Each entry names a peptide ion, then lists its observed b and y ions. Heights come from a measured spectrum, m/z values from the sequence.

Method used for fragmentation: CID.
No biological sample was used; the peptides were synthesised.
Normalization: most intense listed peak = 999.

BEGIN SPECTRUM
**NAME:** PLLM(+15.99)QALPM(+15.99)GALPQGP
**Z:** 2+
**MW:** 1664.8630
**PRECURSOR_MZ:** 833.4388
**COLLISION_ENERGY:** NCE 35
M/Z | I | assignment
----- | ----- | -----
783.443 | 999 | b7
883.434 | 999 | y9
1268.674 | 649 | b12
398.203 | 320 | y4
1155.590 | 160 | b11
511.287 | 120 | y5
670.359 | 70 | b6
996.518 | 70 | y10
1027.531 | 30 | b9
639.346 | 20 | y7
786.381 | 20 | y8
1067.555 | 10 | y11
1342.649 | 10 | y13
END SPECTRUM

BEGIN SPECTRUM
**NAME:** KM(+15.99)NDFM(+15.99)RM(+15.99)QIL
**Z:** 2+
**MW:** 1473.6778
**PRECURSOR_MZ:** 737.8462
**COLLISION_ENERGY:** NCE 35
M/Z | I | assignment
----- | ----- | -----
673.799 | 999 | y10 2+
672.299 | 440 | b10 2+
970.485 | 130 | y7
505.208 | 100 | b4
615.757 | 100 | b9 2+
551.728 | 40 | b8 2+
676.381 | 40 | y5
478.210 | 30 | b7 2+
600.281 | 30 | y9 2+
1102.448 | 30 | b8
1199.555 | 30 | y9
520.280 | 20 | y4
543.260 | 20 | y8 2+
652.276 | 20 | b5
1346.590 | 20 | y10
276.138 | 10 | b2
373.245 | 10 | y3
823.416 | 10 | y6
955.412 | 10 | b7
1085.512 | 10 | y8
END SPECTRUM

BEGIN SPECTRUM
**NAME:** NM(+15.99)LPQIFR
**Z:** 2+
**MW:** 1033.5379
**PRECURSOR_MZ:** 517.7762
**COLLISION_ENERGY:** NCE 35
M/Z | I | assignment
----- | ----- | -----
660.383 | 999 | y5
262.086 | 480 | b2
773.467 | 480 | y6
375.170 | 390 | b3
322.187 | 120 | y2
435.271 | 70 | y3
330.695 | 60 | y5 2+
713.365 | 60 | b6
460.755 | 50 | y7 2+
175.119 | 30 | y1
472.222 | 30 | b4
600.281 | 30 | b5
860.433 | 30 | b7
387.237 | 20 | y6 2+
563.330 | 20 | y4
END SPECTRUM

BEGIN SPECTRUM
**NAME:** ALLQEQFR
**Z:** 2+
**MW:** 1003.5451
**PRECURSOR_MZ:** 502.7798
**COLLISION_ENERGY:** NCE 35
M/Z | I | assignment
----- | ----- | -----
410.719 | 999 | y6 2+
707.347 | 529 | y5
579.289 | 420 | y4
820.431 | 380 | y6
298.213 | 170 | b3
322.187 | 170 | y2
185.128 | 160 | b2
450.246 | 160 | y3
426.271 | 100 | b4
683.372 | 100 | b6
555.314 | 90 | b5
467.261 | 70 | y7 2+
354.177 | 50 | y5 2+
175.119 | 40 | y1
830.441 | 40 | b7
END SPECTRUM

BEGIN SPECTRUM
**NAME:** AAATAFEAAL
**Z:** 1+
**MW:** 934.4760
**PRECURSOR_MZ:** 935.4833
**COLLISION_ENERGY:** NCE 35
M/Z | I | assignment
----- | ----- | -----
804.389 | 999 | b9
733.352 | 420 | b8
662.314 | 150 | b7
533.272 | 30 | b6
550.287 | 30 | y5
621.324 | 20 | y6
722.372 | 20 | y7
793.409 | 20 | y8
END SPECTRUM

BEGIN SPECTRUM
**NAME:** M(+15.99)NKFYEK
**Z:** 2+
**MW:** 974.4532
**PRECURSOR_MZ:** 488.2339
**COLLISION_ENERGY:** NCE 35
M/Z | I | assignment
----- | ----- | -----
586.287 | 999 | y4
829.355 | 916 | b6
439.219 | 833 | y3
714.382 | 500 | y5
700.312 | 333 | b5
147.113 | 166 | y1
262.086 | 166 | b2
276.155 | 166 | y2
537.249 | 166 | b4
828.425 | 166 | y6
390.181 | 83 | b3
END SPECTRUM

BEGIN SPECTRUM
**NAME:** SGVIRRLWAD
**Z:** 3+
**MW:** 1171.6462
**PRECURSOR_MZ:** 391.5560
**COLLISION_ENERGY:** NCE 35
M/Z | I | assignment
----- | ----- | -----
520.312 | 999 | b9 2+
514.804 | 719 | y8 2+
543.314 | 519 | y9 2+
465.269 | 480 | y7 2+
484.793 | 300 | b8 2+
134.045 | 120 | y1
335.211 | 80 | b6 2+
145.061 | 70 | b2
244.129 | 60 | b3
205.082 | 40 | y2
408.727 | 40 | y6 2+
357.213 | 20 | b4
513.314 | 20 | b5
END SPECTRUM

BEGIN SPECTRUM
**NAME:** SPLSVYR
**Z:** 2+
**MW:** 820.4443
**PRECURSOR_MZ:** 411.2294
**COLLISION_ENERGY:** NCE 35
M/Z | I | assignment
----- | ----- | -----
524.283 | 999 | y4
637.367 | 619 | y5
367.713 | 569 | y6 2+
437.251 | 310 | y3
298.176 | 290 | b3
319.187 | 220 | y5 2+
185.092 | 210 | b2
338.182 | 180 | y2
385.208 | 110 | b4
175.119 | 40 | y1
484.277 | 30 | b5
647.340 | 20 | b6
734.420 | 20 | y6
END SPECTRUM

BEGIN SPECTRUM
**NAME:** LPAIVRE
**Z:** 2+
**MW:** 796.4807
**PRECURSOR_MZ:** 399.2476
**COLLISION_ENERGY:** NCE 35
M/Z | I | assignment
----- | ----- | -----
342.706 | 999 | y6 2+
587.351 | 280 | y5
650.435 | 100 | b6
211.144 | 90 | b2
684.404 | 90 | y6
325.721 | 70 | b6 2+
516.314 | 70 | y4
148.060 | 60 | y1
282.181 | 60 | b3
304.162 | 30 | y2
294.179 | 20 | y5 2+
403.230 | 20 | y3
END SPECTRUM

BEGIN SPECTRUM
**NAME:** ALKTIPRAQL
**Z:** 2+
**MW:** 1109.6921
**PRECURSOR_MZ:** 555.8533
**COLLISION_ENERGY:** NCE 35
M/Z | I | assignment
----- | ----- | -----
798.483 | 999 | y7
463.793 | 899 | y8 2+
584.352 | 869 | y5
697.436 | 390 | y6
527.355 | 350 | b5
414.271 | 140 | b4
780.509 | 140 | b7
490.306 | 120 | b9 2+
520.335 | 110 | y9 2+
313.223 | 90 | b3
926.578 | 90 | y8
487.299 | 30 | y4
185.128 | 20 | b2
399.745 | 20 | y7 2+
426.277 | 20 | b8 2+
851.546 | 20 | b8
979.605 | 20 | b9
END SPECTRUM

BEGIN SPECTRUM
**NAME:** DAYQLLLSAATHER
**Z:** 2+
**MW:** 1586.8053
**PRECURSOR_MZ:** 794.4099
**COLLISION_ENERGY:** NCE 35
M/Z | I | assignment
----- | ----- | -----
771.374 | 999 | y7
884.458 | 759 | y8
997.543 | 579 | y9
684.342 | 470 | y6
613.305 | 380 | y5
701.378 | 350 | y12 2+
736.896 | 310 | y13 2+
542.268 | 290 | y4
704.361 | 270 | b6
1110.627 | 270 | y10
591.277 | 220 | b5
619.846 | 110 | y11 2+
817.445 | 110 | b7
642.833 | 80 | b12 2+
478.193 | 70 | b4
1046.552 | 70 | b10
904.477 | 60 | b8
1238.685 | 60 | y11
555.817 | 50 | y10 2+
350.135 | 40 | b3
975.515 | 30 | b9
304.162 | 20 | y2
499.275 | 20 | y9 2+
707.354 | 20 | b13 2+
441.220 | 10 | y3
442.733 | 10 | y8 2+
END SPECTRUM

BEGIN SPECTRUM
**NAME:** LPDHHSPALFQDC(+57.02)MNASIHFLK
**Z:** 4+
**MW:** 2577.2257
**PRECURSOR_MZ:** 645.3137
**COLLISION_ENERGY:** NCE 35
M/Z | I | assignment
----- | ----- | -----
631.311 | 999 | y16 3+
805.876 | 774 | y13 2+
612.271 | 516 | b16 3+
558.285 | 387 | b10 2+
732.342 | 370 | y12 2+
822.388 | 354 | y21 3+
751.695 | 338 | y19 3+
946.463 | 338 | y16 2+
484.751 | 306 | b9 2+
610.799 | 290 | y10 2+
668.313 | 290 | y11 2+
744.440 | 290 | y6
544.324 | 226 | y4
687.321 | 210 | b6
790.037 | 210 | y20 3+
622.315 | 193 | b11 2+
759.843 | 193 | b13 2+
679.828 | 177 | b12 2+
724.663 | 177 | b19 3+
825.364 | 177 | b14 2+
862.418 | 177 | y14 2+
929.520 | 177 | y8
428.209 | 161 | b8 2+
537.587 | 161 | y13 3+
773.686 | 161 | b20 3+
815.477 | 145 | y7
600.289 | 129 | b5
706.008 | 129 | y18 3+
784.374 | 129 | b7
344.164 | 113 | b6 2+
530.784 | 113 | y9 2+
575.281 | 113 | y14 3+
588.592 | 113 | b15 3+
882.385 | 113 | b15 2+
407.265 | 97 | y3
408.242 | 97 | y7 2+
657.408 | 97 | y5
660.322 | 97 | y17 3+
811.381 | 97 | b21 3+
855.411 | 97 | b8
897.937 | 97 | y15 2+
968.495 | 97 | b9
326.171 | 64 | b3
465.264 | 64 | y8 2+
488.564 | 64 | y12 3+
598.960 | 64 | y15 3+
1060.561 | 64 | y9
260.197 | 48 | y2
453.554 | 48 | b12 3+
463.230 | 48 | b4
550.578 | 48 | b14 3+
961.420 | 48 | b17 2+
272.666 | 32 | y4 2+
372.724 | 32 | y6 2+
917.904 | 32 | b16 2+
989.979 | 32 | y17 2+
1017.962 | 32 | b18 2+
1058.509 | 32 | y18 2+
1115.563 | 32 | b10
229.778 | 16 | b6 3+
300.648 | 16 | b5 2+
323.503 | 16 | b9 3+
329.208 | 16 | y5 2+
392.690 | 16 | b7 2+
445.878 | 16 | y11 3+
506.898 | 16 | b13 3+
END SPECTRUM